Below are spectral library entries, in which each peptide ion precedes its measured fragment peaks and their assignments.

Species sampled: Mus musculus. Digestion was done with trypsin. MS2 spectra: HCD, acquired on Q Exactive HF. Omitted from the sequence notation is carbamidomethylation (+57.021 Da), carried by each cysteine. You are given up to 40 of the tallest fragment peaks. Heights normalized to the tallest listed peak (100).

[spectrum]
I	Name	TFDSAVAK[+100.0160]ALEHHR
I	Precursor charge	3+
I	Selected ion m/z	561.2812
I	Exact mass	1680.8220
m/z,Abundance,ion
101.07,42,
110.07,8,immonium H
120.08,36,immonium F
129.10,21,
130.09,14,
136.08,57,
147.11,35,
175.12,18,y1
184.10,18,
186.12,8,
202.09,8,
217.57,19,
221.13,85,a2
228.13,16,
229.12,7,
244.09,14,
246.18,25,
247.11,100,
249.12,8,b2
256.09,13,int(DSA-H2O)
265.12,68,
274.10,9,int(DSA)
275.10,32,
292.13,15,
312.18,12,y2
343.20,14,
360.22,43,
382.14,7,
403.16,25,
406.24,11,
449.23,12,y3
473.31,39,
518.19,22,
586.39,19,
701.42,40,
762.40,14,y6
812.45,19,
829.48,17,
990.50,7,y7
1061.54,9,y8
Chance of being right: 99%

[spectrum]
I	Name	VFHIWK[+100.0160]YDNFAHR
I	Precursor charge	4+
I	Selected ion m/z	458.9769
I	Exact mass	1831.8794
m/z,Abundance,ion
110.07,89,immonium H
120.08,92,immonium F
130.06,31,
136.08,74,immonium Y
159.09,26,immonium W
175.12,73,y1
183.15,36,
184.10,58,
211.14,16,
212.10,24,
268.11,14,
279.10,12,
285.13,49,
288.20,18,
306.72,24,
311.16,13,
312.18,38,y2
324.23,12,
324.66,19,
325.16,31,
361.03,27,
383.21,51,y3
384.20,33,b3
389.06,18,
398.22,21,int(FHI)
401.29,60,
427.13,16,
437.22,28,
514.37,29,
515.37,35,
530.28,21,y4
611.42,65,
612.43,100,
644.33,24,y5
648.31,23,
649.31,37,
759.35,17,y6
762.39,18,
763.40,19,
922.41,13,y7
Chance of being right: 99%

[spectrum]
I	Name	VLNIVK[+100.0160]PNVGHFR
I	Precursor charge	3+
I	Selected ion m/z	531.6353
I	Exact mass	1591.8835
m/z,Abundance,ion
105.07,11,
110.07,28,immonium H
111.04,12,
120.08,12,immonium F
129.10,16,
133.09,26,
136.08,19,
147.11,9,
155.12,9,
165.05,7,
165.09,8,
175.12,16,y1
177.11,9,
182.08,15,
183.11,18,
184.10,64,
185.16,80,a2
188.07,9,
200.14,100,
212.10,6,
213.16,28,b2
228.13,52,
257.11,8,
277.21,16,
327.20,26,b3
328.18,14,
341.22,7,int(LNI)
403.23,17,
413.72,13,y7++
482.30,22,
515.35,10,
516.27,12,y4
527.77,11,y8++
722.37,10,
729.37,7,y6
771.46,9,
826.43,82,y7
835.46,13,
1054.54,11,y8
1153.61,7,y9
Chance of being right: 99%

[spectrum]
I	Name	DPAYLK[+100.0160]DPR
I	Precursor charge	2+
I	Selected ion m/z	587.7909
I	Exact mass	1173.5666
m/z,Abundance,ion
110.07,6,
129.10,36,
130.09,19,
136.08,34,immonium Y
140.11,17,
147.11,39,
175.12,13,y1
183.11,9,
184.10,71,
185.09,14,a2
201.12,11,
207.11,6,
213.09,18,b2
226.15,19,
244.16,77,
246.14,43,
246.18,15,
258.11,6,
266.11,7,b3-H2O
272.17,100,y2
284.12,25,b3
339.16,6,
357.17,21,
371.20,7,
375.22,5,
447.19,5,b4
503.28,5,
555.25,10,
566.33,20,
604.32,9,
616.37,8,
622.34,9,
654.32,6,
728.40,9,y5
789.42,17,
800.43,14,
818.43,7,
860.50,27,
888.49,15,
891.46,7,y6
Chance of being right: 99%

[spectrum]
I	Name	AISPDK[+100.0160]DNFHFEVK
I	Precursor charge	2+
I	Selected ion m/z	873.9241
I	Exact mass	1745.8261
m/z,Abundance,ion
110.07,19,immonium H
120.08,29,immonium F
129.10,48,y1-H2O
130.09,32,y1-NH3
147.11,62,y1
157.10,37,int(SP-CO)
157.13,100,a2
168.10,9,
183.11,10,int(IS-H2O)
184.10,24,
185.09,11,int(SP)
185.13,74,b2
201.12,13,int(IS)
213.09,10,int(PD)
218.15,36,
228.13,30,
246.18,40,y2
272.16,21,b3
300.12,12,int(SPD)
329.18,14,
347.20,14,
357.21,12,y3-H2O
375.23,11,y3
458.24,9,
522.29,19,y4
547.27,8,
615.76,14,
659.36,15,
688.83,8,
738.35,25,y11++
781.86,14,y12++
823.90,16,
824.89,9,
920.46,10,y7
1035.49,12,y8
1073.44,8,
1172.49,11,
1263.59,8,y9
1372.60,8,b11
1475.69,9,y11
Chance of being right: 99%